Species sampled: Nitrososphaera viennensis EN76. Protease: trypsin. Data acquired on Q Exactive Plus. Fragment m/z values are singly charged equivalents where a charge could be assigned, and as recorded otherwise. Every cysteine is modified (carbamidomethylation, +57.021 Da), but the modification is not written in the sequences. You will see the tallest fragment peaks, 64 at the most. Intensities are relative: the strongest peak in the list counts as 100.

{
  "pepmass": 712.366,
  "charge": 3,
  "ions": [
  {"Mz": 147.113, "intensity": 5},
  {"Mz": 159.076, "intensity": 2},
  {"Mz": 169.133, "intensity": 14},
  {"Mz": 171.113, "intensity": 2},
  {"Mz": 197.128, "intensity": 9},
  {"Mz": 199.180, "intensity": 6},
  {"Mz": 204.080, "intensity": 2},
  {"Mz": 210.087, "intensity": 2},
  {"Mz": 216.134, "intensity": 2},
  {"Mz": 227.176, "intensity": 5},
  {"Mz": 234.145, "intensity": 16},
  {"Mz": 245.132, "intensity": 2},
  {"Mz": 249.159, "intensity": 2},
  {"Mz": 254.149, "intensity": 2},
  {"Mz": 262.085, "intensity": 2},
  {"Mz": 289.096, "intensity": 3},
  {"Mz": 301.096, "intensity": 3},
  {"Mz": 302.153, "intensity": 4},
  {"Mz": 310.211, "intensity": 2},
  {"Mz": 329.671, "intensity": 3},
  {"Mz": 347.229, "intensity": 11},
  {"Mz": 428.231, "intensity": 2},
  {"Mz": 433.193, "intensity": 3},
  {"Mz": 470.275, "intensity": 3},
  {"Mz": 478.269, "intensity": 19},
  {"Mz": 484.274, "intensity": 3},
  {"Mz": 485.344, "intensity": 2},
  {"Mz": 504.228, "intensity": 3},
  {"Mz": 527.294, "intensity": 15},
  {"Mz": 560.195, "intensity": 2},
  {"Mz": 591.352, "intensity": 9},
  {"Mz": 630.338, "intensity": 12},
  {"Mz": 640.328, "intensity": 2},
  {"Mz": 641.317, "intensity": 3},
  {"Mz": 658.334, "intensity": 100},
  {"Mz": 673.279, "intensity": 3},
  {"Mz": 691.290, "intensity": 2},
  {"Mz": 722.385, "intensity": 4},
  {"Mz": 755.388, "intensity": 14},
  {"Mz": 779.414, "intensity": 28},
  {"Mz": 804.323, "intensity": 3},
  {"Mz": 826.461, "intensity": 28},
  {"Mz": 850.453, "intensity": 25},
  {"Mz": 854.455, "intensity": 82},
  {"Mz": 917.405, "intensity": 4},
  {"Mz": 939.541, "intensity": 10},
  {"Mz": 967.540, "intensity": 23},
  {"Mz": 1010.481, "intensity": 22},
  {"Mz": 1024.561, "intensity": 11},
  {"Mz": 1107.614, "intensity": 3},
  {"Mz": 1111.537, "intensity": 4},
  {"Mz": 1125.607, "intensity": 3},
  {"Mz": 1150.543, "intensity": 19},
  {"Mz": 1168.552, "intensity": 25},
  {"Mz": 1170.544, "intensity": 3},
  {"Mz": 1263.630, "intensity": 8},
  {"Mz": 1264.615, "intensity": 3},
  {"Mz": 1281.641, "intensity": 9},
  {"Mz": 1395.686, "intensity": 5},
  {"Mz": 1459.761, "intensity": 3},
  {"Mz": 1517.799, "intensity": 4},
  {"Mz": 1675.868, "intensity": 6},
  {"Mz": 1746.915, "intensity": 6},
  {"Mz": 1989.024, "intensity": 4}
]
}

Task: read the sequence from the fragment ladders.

The precursor m/z of 712.366 at charge 3+ translates to a neutral mass of 2134.076 Da.

y series | from C-terminus | start H2O + H+ (19.018):
y1 147.113: +128.095 = K
y2 234.145: +87.032 = S
y3 347.229: +113.084 = L/I
y4 478.269: +131.040 = M
y5 591.352: +113.083 = L/I
y7 779.414: +188.062 = a gap that may be G + M, or S + T (this step gives no order)
y8 850.453: +71.039 = A
y9 1010.481: +160.028 = C(+57.02)
y10 1111.537: +101.056 = T
y11 1168.552: +57.015 = G
y12 1281.641: +113.089 = L/I
From the last y ion to the intact peptide (MH+): 853.44 = an open gap

Start at 1.007 (a proton) and follow the b series from the N-terminus:
b? 470.275: +469.268 = an open gap
b? 527.294: +57.019 = G
b? 658.334: +131.040 = M
b? 755.388: +97.054 = P
b? 854.455: +99.067 = V
b? 967.540: +113.085 = L/I
b? 1024.561: +57.021 = G
b? 1125.607: +101.046 = T

From these steps alone: [gap 469.268]GMPVLGTCA[gap 188.062]LMLSK. L is written for L/I.

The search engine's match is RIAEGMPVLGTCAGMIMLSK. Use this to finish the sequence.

The gap of 469.268 is RIAE, calculated 469.265.
The gap of 188.062 is GM, calculated 188.062.
The whole peptide comes to 2134.077 Da, against 2134.076 measured.

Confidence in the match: 0.99
Fragment ions:
m/z 147.113: y1
m/z 159.076: GT internal
m/z 169.133: PV-CO internal
m/z 171.113: LG internal
m/z 197.128: PV internal
m/z 216.134: y2-H2O
m/z 234.145: y2
m/z 245.132: MI internal
m/z 262.085: TC internal
m/z 289.096: CAG internal
m/z 302.153: GMI internal
m/z 310.211: PVL internal
m/z 329.671: b6²⁺
m/z 347.229: y3
m/z 433.193: GMIM internal
m/z 470.275: b4
m/z 478.269: y4
m/z 484.274: b9²⁺
m/z 527.294: b5
m/z 591.352: y5
m/z 630.338: a6
m/z 640.328: b6-H2O
m/z 641.317: y12²⁺
m/z 658.334: b6
m/z 755.388: b7
m/z 779.414: y7
m/z 826.461: a8
m/z 850.453: y8
m/z 854.455: b8
m/z 939.541: a9
m/z 967.540: b9
m/z 1010.481: y9
m/z 1024.561: b10
m/z 1111.537: y10
m/z 1125.607: b11
m/z 1150.543: y11-H2O
m/z 1168.552: y11
m/z 1263.630: y12-H2O
m/z 1264.615: y12-NH3
m/z 1281.641: y12
m/z 1395.686: b14-H2O